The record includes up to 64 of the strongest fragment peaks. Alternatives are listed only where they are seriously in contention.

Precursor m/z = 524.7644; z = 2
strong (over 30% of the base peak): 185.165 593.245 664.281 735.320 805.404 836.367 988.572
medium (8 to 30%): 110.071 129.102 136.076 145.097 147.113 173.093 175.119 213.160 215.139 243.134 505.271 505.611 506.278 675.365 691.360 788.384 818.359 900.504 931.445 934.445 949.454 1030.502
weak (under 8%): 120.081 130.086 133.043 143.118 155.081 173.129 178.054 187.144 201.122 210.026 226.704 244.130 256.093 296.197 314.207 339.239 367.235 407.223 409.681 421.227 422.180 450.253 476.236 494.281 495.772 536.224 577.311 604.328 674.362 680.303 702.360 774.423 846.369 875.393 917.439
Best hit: VLTAAGNSC[Carbamidomethyl]R
P(correct): 99%
Calculated monoisotopic mass: 1047.5131 Da; Matched intensity: 53%; Organism: Homo sapiens; Neutral mass: 1047.514 Da; Residues the ladder does not order: S8-C9
What each peak is: 836.367 = y8 | 664.281 = y6 | 185.165 = a2 | 735.320 = y7 | 593.245 = y5 | 213.160 = b2 | 215.139 = int. LT | 931.445 = y9-H2O | 175.119 = y1 | 173.093 = int. TA | 818.359 = y8-H2O | 145.097 = int. TA-CO | 949.454 = y9 | 296.197 = b3-H2O | 314.207 = b3 | 409.681 = y8-H2O^2 | 367.235 = b4-H2O | 536.224 = y4 | 244.130 = int. TAA | 155.081 = int. TA-H2O | 187.144 = int. LT-CO | 422.180 = y3 | 133.043 = imm(C(cam))

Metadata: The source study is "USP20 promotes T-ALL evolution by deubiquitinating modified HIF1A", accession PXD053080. The sample was taken from Homo sapiens. Conditions of this sample: material: cell lysate immunoprecipitate; genotype: USP20-Flag overexpression; treatment: control IgG pull-down. Digestion enzyme: trypsin. Measurements were performed with Orbitrap Exploris 480 as the instrument. Peaks come from MaxQuant's processed lists, in which most multiply charged fragments are given as 1+.